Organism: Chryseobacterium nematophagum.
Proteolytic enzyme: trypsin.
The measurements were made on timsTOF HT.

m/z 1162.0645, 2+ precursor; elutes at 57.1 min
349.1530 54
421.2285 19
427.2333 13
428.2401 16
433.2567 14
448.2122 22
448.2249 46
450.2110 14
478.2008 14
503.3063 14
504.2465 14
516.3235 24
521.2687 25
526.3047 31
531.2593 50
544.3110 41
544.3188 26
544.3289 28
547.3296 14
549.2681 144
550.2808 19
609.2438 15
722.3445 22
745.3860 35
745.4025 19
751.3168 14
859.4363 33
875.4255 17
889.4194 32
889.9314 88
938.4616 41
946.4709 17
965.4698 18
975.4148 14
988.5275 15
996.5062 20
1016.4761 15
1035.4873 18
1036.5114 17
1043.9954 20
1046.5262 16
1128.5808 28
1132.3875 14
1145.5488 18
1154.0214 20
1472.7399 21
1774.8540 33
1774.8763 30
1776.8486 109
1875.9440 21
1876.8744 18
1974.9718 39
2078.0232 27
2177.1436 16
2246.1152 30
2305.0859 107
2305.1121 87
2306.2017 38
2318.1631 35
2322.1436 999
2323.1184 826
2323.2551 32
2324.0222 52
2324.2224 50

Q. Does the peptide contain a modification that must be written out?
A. No modifications to list.

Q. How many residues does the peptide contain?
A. It has 21 residues.

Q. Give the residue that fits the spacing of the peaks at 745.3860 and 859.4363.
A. Between the peaks lies a gap of 114.0503, matching asparagine (N), for which the residue mass is 114.0429.

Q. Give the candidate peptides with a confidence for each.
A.
1. GYQVTPVNSVNEALELMDSEK (firm, 99%)

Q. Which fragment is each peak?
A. y5 = 609.2438; y6 +L = 722.3445; y9 +ALE = 1035.4873; y16 = 1774.8540; y17++ +T = 938.4616; y18 +V = 1974.9718; b3 +GYQ = 349.1530; b4 +V = 448.2249; b5 +T = 549.2681; b7 +PV = 745.3860; b8 +N = 859.4363; b9 +S = 946.4709; b14 = 1472.7399; b5-H2O = 531.2593; parent = 2323.1184

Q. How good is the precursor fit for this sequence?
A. The m/z calculates to 1162.0597, so the error is +4.1 ppm.

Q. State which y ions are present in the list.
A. y5, y6, y9, y16, y17 and y18.

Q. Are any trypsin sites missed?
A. None present.

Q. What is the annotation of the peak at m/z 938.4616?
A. It is y17++ at m/z 938.4616: the last 17 residues (TPVNSVNEALELMDSEK), charge 2+.